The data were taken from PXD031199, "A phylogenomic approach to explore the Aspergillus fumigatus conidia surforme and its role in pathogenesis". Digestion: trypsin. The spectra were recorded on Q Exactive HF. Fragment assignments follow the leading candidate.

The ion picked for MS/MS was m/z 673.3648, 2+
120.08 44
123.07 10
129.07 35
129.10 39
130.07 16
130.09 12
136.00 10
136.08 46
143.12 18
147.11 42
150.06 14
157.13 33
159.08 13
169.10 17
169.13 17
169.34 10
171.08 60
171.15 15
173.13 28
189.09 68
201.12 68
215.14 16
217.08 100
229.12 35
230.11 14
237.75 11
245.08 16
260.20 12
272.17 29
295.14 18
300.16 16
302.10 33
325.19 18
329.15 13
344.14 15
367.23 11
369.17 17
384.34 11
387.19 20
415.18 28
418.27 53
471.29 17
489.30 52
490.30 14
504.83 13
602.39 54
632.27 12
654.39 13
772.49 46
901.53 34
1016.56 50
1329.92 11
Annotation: 147.11 y1, 260.20 y2, 418.27 y4, 489.30 y5, 602.39 y6, 772.49 y8, 901.53 y9, 1016.56 y10, 217.08 b2, 129.10 y1-H2O, 130.09 y1-NH3, 471.29 y5-H2O, 189.09 a2, 230.11 internal AGT, 300.16 internal EGI, 302.10 internal DEG, 344.14 internal DID, 415.18 internal IDEG
Sequences that fit:
#1 TDIDEGILAGTLK [very high, 99%]
PTMs: none | Elemental formula: C58H100N14O22 | Error: +1.0 ppm | Bond coverage: 9 of 12 | Observed mass: 1344.715 Da | Order not shown by the fragments: T1-D2, G6-I7, G10-T11